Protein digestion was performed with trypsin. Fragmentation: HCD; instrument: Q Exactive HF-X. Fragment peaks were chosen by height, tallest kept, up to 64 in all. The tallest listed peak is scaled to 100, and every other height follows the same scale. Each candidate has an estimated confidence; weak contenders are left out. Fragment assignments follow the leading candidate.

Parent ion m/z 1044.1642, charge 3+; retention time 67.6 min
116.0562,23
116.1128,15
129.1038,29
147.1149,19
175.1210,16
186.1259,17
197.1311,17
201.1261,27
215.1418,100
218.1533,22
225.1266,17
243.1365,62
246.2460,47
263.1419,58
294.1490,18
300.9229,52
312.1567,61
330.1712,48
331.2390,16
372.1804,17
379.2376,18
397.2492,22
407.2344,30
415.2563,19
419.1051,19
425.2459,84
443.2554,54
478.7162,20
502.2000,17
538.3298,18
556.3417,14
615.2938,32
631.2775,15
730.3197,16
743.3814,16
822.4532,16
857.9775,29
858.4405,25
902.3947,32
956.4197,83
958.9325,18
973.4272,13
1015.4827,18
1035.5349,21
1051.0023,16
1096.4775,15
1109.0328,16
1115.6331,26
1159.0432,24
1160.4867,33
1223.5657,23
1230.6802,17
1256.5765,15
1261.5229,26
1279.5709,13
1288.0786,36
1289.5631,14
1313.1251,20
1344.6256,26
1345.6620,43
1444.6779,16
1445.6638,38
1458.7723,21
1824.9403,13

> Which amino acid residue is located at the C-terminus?
Arginine [R].

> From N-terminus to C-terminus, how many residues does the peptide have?
A total of 28 residues.

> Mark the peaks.
175.1210 [y1 +R]; 615.2938 [y5]; 730.3197 [y6 +D]; 956.4197 [y8 +PE]; 478.7162 [y8++]; 1160.4867 [y10 +GM(ox)]; 1261.5229 [y11 +T]; 631.2775 [y11++]; 1445.6638 [y13 +AL]; 902.3947 [y16++ +GWD]; 958.9325 [y17++ +L]; 1015.4827 [y18++ +L]; 1051.0023 [y19++ +A]; 1159.0432 [y21++ +TD]; 1223.5657 [y22++ +E]; 1288.0786 [y23++ +E]; 1344.6256 [y24++ +L]; 1444.6779 [y26++ +SL]; 243.1365 [b2 +EI]; 330.1712 [b3 +S]; 443.2554 [b4 +L]; 556.3417 [b5 +L]; 1096.4775 [y10-CH4SO]; 1279.5709 [y23-NH3++]; 225.1266 [b2-H2O]; 312.1567 [b3-H2O]; 425.2459 [b4-H2O]; 538.3298 [b5-H2O]; 215.1418 [a2]; 201.1261 [int. IS]; 372.1804 [int. LEE]

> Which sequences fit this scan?
EISLLEETDALLGWDALTGM(ox)PEDSSEHR
Conf.: probable
Lower-ranked matches: none found